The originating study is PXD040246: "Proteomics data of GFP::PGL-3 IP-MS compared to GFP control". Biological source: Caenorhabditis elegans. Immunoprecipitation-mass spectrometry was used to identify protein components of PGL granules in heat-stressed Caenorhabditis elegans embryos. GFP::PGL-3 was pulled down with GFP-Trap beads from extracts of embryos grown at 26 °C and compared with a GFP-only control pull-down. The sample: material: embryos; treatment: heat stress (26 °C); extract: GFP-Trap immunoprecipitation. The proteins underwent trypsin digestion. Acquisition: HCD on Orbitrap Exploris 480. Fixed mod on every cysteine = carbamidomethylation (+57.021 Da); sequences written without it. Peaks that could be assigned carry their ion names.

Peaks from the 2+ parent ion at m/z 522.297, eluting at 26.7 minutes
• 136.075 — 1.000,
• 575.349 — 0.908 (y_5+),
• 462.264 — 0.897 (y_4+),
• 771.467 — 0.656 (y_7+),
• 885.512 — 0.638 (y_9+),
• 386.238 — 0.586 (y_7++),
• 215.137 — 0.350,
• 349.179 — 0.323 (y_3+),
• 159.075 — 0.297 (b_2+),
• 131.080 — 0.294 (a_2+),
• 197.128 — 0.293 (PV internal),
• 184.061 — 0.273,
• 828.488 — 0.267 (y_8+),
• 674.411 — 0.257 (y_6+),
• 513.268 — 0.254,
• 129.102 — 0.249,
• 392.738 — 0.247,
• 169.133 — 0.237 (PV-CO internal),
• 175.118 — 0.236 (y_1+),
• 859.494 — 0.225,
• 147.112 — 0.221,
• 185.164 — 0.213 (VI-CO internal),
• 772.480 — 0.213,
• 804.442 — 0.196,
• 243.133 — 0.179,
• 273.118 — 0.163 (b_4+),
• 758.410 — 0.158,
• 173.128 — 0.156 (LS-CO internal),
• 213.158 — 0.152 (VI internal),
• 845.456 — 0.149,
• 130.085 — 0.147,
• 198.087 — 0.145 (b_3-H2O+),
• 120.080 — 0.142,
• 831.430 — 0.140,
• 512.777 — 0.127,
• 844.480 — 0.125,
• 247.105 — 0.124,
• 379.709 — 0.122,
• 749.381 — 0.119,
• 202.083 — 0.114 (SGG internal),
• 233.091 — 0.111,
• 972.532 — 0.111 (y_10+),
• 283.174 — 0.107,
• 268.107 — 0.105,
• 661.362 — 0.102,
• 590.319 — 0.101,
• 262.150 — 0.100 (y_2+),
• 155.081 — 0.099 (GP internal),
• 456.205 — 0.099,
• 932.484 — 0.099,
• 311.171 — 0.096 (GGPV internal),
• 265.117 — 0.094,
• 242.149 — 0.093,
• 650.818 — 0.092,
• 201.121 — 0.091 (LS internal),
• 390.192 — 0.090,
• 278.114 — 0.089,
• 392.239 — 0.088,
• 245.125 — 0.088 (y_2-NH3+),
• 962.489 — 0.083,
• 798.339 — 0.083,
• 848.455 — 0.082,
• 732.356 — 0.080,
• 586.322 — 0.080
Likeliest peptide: ASGGPVILSSR
Est. probability: 99%
Runners-up: none
Modified residues: none; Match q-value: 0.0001; Taxon: Caenorhabditis elegans